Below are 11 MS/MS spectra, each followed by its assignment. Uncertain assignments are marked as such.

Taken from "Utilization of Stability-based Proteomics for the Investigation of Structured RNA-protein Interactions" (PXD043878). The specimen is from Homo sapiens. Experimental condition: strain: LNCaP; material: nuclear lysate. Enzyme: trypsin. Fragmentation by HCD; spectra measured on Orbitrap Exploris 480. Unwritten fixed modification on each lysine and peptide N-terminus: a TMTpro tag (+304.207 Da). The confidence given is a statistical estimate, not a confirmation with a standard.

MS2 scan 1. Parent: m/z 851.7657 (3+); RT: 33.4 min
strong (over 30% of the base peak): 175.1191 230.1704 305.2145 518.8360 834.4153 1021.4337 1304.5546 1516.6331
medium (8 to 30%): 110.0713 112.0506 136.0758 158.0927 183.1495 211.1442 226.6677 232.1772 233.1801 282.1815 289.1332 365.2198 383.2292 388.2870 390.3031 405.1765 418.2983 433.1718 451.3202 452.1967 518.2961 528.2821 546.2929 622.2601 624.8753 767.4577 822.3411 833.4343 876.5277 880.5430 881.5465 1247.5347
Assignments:
mz,ion
158.0927,y1-NH3
175.1191,y1
305.2145,tag ion
390.3031,a1
418.2983,b1
518.8360,b4(2+)
622.2601,y6
624.8753,b6(2+)
822.3411,y8
1021.4337,y10
1247.5347,y12
1304.5546,y13
1516.6331,y15
Peptide candidates: {"IKADPDGPEAQAEACSGER via the M+1 peak": "90%"}
Elemental formula: C94[13C]14H176N26[15N]4O38S | Cleavages seen: 8 of 18

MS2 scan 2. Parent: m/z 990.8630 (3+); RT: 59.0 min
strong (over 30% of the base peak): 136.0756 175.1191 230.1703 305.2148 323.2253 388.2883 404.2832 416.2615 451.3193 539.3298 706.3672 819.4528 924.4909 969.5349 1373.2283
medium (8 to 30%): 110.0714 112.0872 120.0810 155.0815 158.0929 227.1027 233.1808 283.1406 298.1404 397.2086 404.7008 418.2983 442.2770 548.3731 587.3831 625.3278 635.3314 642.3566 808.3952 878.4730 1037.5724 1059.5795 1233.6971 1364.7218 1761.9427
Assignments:
mz,ion
112.0872,immonium R-NH3
158.0929,y1-NH3
175.1191,y1
283.1406,int. PGQ
298.1404,int. PEA
305.2148,tag ion
397.2086,int. PEAV
404.2832,b1
416.2615,y4
625.3278,y6-NH3
642.3566,y6
924.4909,y9
1037.5724,y10
1233.6971,y12-CH4SO
Peptide candidates: {"VQQELSRPGMLEM[Oxidation]LLPGQPEAVAR via the M+1 peak": "65%", "VQQELSRPGM[Oxidation]LEMLLPGQPEAVAR via the M+1 peak": "20%"}

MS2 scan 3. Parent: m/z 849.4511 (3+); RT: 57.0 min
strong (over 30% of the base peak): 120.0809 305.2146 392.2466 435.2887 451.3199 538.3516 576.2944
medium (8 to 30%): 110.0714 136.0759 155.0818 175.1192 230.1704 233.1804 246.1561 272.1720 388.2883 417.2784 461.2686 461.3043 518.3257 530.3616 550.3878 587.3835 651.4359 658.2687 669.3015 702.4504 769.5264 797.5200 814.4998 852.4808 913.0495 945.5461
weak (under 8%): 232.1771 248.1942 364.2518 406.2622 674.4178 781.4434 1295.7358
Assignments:
mz,ion
136.0759,immonium Y
305.2146,tag ion
364.2518,a1
392.2466,b1
451.3199,y1
538.3516,y2
587.3835,int. PKG
651.4359,y3
658.2687,b3
797.5200,int. PKGPL
814.4998,y4
945.5461,y5
1295.7358,y9-CH4SO
Peptide candidates: {"SC[Trioxidation]DPKGPLM[Oxidation]MYISK": "80%", "SC[Trioxidation]DPKGPLMM[Oxidation]YISK": "5%"}

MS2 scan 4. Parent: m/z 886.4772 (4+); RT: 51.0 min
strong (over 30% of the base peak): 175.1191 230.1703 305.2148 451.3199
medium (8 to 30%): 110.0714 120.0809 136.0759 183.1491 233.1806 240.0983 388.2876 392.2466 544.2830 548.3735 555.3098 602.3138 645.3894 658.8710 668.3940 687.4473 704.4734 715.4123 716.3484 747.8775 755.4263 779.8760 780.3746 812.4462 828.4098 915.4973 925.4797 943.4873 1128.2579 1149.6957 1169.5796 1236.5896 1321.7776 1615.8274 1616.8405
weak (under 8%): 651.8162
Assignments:
mz,ion
120.0809,immonium F
175.1191,y1
305.2148,tag ion
392.2466,b1
658.8710,b6(2+)
687.4473,y3-NH3
704.4734,y3
715.4123,b7(2+)
925.4797,b11(2+)
1149.6957,y8
1321.7776,y10
Peptide candidates: {"SFSKEELMSSDLEETAGSTSIPKR via the M+1 peak": "90%"}
Elemental formula: C134[13C]21H256N32[15N]6O52S | Cleavages seen: 8 of 23

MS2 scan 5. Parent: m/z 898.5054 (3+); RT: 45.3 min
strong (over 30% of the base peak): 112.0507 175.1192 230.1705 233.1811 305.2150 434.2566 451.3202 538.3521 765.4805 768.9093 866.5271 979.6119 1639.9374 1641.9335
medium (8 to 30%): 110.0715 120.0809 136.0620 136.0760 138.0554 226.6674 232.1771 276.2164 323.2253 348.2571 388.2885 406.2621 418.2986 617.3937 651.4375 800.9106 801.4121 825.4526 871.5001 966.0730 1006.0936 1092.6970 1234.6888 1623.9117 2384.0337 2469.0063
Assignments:
mz,ion
305.2150,tag ion
406.2621,a1
434.2566,b1
451.3202,y1
538.3521,y2
651.4375,y3
765.4805,y4
800.9106,b8(2+)
801.4121,b8(2+)+i
866.5271,y5
979.6119,y6
1006.0936,y12(2+)
1092.6970,y7
Peptide candidates: {"EM[Oxidation]TNEEKNIITNLSK via the M+1 peak": "98%"}
Elemental formula: C97[13C]21H201N23[15N]6O38S | Cleavages seen: 9 of 14

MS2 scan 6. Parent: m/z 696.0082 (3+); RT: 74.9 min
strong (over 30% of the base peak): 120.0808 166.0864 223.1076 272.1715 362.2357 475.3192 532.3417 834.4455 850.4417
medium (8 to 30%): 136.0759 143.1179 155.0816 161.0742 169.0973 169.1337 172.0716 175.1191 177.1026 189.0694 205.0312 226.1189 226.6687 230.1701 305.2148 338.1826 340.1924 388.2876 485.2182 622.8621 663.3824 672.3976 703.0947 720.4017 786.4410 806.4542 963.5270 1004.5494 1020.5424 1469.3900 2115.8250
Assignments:
mz,ion
120.0808,immonium F
155.0816,int. GP
161.0742,int. GM-CO
166.0864,y1
169.0973,int. PA
172.0716,int. GN
189.0694,int. GM
223.1076,y2
226.1189,int. GPA
305.2148,tag ion
362.2357,b1
475.3192,b2
532.3417,b3
663.3824,b4
720.4017,b5
806.4542,a6
834.4455,b6
1004.5494,b8
Peptide candidates: {"GIGMGNIGPAGMGM[Oxidation]EGIGF": "50%", "GIGMGNIGPAGM[Oxidation]GMEGIGF": "45%"}

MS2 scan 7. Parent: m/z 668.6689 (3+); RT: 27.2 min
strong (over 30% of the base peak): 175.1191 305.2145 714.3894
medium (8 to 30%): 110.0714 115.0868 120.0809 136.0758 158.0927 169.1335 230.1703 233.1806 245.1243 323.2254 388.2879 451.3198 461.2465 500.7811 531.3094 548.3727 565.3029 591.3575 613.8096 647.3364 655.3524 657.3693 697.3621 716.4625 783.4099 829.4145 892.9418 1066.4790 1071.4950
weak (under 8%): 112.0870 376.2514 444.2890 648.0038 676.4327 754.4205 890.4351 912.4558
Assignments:
mz,ion
112.0870,immonium R-NH3
120.0809,immonium F
136.0758,immonium Y
158.0927,y1-NH3
175.1191,y1
245.1243,y2-NH3
305.2145,tag ion
461.2465,y5
591.3575,b2-NH3
647.3364,prec-CH4SO(3+)
657.3693,y7
697.3621,y8-NH3
714.3894,y8
754.4205,b3-NH3
829.4145,y9
912.4558,y10-CH4SO
Peptide candidates: {"RFYEQM[Oxidation]N[Deamidated]GPVAGASR": "90%"}
Elemental formula: C80[13C]7H135N23[15N]2O27S | Cleavages seen: 5 of 14

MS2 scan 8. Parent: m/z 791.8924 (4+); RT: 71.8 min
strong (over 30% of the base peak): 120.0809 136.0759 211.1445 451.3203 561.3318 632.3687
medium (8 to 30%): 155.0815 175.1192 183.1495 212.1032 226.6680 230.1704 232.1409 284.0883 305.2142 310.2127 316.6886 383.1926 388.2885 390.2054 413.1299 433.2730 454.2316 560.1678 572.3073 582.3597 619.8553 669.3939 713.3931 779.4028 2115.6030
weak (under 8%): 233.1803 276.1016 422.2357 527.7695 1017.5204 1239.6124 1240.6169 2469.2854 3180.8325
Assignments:
mz,ion
120.0809,immonium F
136.0759,immonium Y
183.1495,int. PL-CO
211.1445,int. PL
276.1016,int. M[Oxidation]Q
305.2142,tag ion
310.2127,int. PLV
433.2730,b2
451.3203,y1
561.3318,b3
572.3073,int. PLVFD
582.3597,y2
632.3687,b4
779.4028,b5
1239.6124,b9
1240.6169,b9+i
Peptide candidates: {"GAQAM[Oxidation]QFGQPLVFDMAYENYMK via the M+1 peak": "80%", "GAQAM[Oxidation]QFGQPLVFDMAYEN[Deamidated]YMK": "10%"}

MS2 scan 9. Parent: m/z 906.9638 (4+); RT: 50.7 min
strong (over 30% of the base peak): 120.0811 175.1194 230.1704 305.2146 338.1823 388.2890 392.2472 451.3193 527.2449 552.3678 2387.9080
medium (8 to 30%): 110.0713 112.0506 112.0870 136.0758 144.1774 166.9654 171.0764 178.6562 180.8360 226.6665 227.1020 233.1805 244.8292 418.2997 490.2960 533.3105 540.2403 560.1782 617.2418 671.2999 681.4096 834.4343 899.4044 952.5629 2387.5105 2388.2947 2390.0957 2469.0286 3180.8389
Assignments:
mz,ion
120.0811,immonium F
305.2146,tag ion
392.2472,b1
451.3193,y1
527.2449,b2
552.3678,y2
671.2999,b4
681.4096,y3
899.4044,b6
952.5629,y6
Peptide candidates: {"SC[Dioxidation]SGVEFSTSGSSNTDTGKVTGTLETK": "40%"}

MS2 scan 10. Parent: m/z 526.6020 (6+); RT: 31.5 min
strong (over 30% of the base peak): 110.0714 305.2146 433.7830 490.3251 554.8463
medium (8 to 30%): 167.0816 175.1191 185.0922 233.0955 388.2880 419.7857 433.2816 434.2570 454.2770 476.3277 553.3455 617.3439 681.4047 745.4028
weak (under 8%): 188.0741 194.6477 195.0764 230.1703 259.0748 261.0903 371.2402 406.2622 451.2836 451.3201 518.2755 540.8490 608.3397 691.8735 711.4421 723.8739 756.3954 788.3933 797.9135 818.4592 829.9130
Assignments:
mz,ion
110.0714,immonium H
175.1191,y1
233.0955,int. EM-CO
261.0903,int. EM
305.2146,tag ion
371.2402,y3-CH4SO
406.2622,a1
433.7830,b2(2+)
434.2570,b1
490.3251,b3(2+)
554.8463,b4(2+)
Peptide candidates: {"EKLEMEMEAARHEHQVM[Dioxidation]LM[Oxidation]R": "15%", "EKLEMEM[Oxidation]EAARHEHQVM[Dioxidation]LMR": "10%", "EKLEM[Oxidation]EMEAARHEHQVM[Dioxidation]LMR": "5%"}

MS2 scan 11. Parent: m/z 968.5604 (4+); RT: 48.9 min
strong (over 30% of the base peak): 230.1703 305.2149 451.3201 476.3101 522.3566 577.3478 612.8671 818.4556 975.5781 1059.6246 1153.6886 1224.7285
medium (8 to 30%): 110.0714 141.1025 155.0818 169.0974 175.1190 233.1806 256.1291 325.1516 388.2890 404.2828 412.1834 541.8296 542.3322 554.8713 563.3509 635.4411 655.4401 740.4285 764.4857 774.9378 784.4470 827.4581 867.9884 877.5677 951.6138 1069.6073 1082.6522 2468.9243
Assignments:
mz,ion
141.1025,int. AP-CO
155.0818,int. PG
169.0974,int. AP
256.1291,int. PGT
305.2149,tag ion
404.2828,b1
451.3201,y1
476.3101,b3(2+)
522.3566,y2
541.8296,b4(2+)
542.3322,b4(2+)+i
577.3478,b5(2+)
612.8671,b6(2+)
635.4411,y3
655.4401,y6(2+)
740.4285,b9(2+)
764.4857,y4
774.9378,b10-H2O(2+)
818.4556,b11-H2O(2+)
827.4581,b11(2+)
867.9884,b12-H2O(2+)
877.5677,y5
951.6138,b3
975.5781,y13(2+)
1059.6246,y15(2+)
1082.6522,b4
1153.6886,b5
1224.7285,b6
Peptide candidates: {"VKDMAAPGTSSVPAPTAGNAEKLEIAK via the M+1 peak": "99%"}
Elemental formula: C146[13C]28H293N35[15N]8O51S | Cleavages seen: 15 of 26